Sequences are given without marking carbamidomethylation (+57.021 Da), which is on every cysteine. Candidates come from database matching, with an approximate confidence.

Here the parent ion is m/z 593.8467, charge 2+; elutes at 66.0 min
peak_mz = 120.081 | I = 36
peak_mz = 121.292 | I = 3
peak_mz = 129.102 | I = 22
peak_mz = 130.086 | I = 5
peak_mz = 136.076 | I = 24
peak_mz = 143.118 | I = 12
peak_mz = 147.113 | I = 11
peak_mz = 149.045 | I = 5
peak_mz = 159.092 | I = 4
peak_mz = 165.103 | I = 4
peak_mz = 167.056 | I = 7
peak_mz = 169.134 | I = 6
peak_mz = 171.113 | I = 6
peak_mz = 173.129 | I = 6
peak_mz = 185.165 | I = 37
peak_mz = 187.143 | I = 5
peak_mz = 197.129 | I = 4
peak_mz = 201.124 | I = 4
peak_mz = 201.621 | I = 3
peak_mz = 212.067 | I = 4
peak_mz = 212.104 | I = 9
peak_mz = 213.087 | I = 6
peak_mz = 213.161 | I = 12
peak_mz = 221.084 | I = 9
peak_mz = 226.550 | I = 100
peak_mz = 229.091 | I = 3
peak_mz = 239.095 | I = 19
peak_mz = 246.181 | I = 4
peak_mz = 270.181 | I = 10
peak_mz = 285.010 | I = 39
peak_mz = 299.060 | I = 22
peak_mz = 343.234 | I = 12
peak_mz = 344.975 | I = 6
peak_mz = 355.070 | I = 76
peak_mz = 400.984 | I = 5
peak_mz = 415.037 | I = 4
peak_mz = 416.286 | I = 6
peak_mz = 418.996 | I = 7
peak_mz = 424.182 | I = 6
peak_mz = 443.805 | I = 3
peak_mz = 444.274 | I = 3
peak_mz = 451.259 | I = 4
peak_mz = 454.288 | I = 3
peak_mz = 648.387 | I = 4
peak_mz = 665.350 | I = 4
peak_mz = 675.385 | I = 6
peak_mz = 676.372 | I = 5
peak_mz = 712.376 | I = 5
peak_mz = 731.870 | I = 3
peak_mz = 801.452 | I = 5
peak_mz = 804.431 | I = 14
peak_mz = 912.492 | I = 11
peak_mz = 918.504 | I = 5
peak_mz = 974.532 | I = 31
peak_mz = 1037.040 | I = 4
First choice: VLGIECVGIVK
Est. probability: 99%
PTMs: only the fixed ones
Theoretical neutral mass: 1185.6791 Da
Share of listed intensity explained: 23%
Backbone bonds with an ion: 7 of 10
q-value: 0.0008
Observed mass: 1185.679 Da
Order taken from the database: V1-L2, C6-V7, G8-I9
Matched peaks:
129.102  y1-H2O
130.086  y1-NH3
147.113  y1
185.165  a2
213.161  b2
246.181  y2
270.181  b3
416.286  y4
675.385  y6
804.431  y7
974.532  y9

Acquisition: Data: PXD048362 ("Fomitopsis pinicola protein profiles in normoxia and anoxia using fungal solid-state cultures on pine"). Species of origin: Fomitopsis pinicola. Cleavage enzyme: trypsin. Which instrument? Orbitrap Exploris 480.